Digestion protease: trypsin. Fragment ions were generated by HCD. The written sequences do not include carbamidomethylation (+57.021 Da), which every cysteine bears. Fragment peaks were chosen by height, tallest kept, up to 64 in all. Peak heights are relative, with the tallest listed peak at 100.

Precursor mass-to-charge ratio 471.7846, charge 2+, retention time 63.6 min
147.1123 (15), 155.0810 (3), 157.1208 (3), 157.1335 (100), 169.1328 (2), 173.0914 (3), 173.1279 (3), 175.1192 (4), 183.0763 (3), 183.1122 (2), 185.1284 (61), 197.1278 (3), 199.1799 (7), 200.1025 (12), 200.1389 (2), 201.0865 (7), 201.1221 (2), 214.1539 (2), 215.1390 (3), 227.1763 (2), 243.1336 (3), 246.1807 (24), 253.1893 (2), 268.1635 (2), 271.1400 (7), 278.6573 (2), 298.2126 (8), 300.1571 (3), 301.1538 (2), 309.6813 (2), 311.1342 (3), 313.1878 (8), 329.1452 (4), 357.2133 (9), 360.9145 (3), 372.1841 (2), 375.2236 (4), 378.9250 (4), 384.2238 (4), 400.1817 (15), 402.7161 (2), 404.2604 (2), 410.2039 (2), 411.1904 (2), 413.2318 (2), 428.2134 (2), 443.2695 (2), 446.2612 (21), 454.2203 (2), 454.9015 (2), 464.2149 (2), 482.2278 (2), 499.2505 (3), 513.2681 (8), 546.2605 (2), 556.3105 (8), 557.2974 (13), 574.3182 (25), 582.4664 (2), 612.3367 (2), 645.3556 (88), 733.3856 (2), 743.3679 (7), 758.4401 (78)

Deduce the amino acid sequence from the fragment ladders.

The neutral mass is 941.555 Da for the 2+ precursor at m/z 471.7846.

The y series goes from the C-terminus, and its starting value is water plus a proton (19.018):
y1 147.1123: +128.0945 = K
y2 246.1807: +99.0684 = V
y3 375.2236: +129.0429 = E
y4 446.2612: +71.0376 = A
y5 574.3182: +128.0570 = Q
y6 645.3556: +71.0374 = A
y7 758.4401: +113.0845 = L/I
From the last y ion to the intact peptide (MH+): 184.12 = a gap (could be A + L/I, in either order)

b series, reading in from the N-terminus, initial value a proton (1.007):
b2 185.1284: +184.1211 = a gap (could be A + L/I, in either order)
b3 298.2126: +113.0842 = L/I

What the steps support is <gap 184.1211>LAQAEVK; they leave the rest open. I and L are not distinguished.

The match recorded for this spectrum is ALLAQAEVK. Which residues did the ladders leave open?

184.1211 = AL (calculated 184.121)
Whole peptide: calculated 941.555 Da, measured 941.555.

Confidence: confident
Fragment annotation: 157.13 [a2] | 645.36 [y6] | 758.44 [y7] | 185.13 [b2] | 574.32 [y5] | 246.18 [y2] | 446.26 [y4] | 147.11 [y1] | 400.18 [internal AQAE] | 557.30 [y5-NH3] | 200.10 [internal AQ] | 357.21 [y3-H2O] | 313.19 [internal LAQ] | 298.21 [b3] | 556.31 [y5-H2O] | 271.14 [internal AQA] | 199.18 [internal LL-CO] | 201.09 [internal AE] | 375.22 [y3] | 384.22 [internal LAQA] | 329.15 [internal QAE] | 300.16 [internal AEV] | 311.13 [internal QAE-H2O] | 183.08 [internal AE-H2O] | 173.09 [internal AE-CO] | 428.21 [internal QAEV] | 227.18 [internal LL] | 278.66 [y5-H2O++]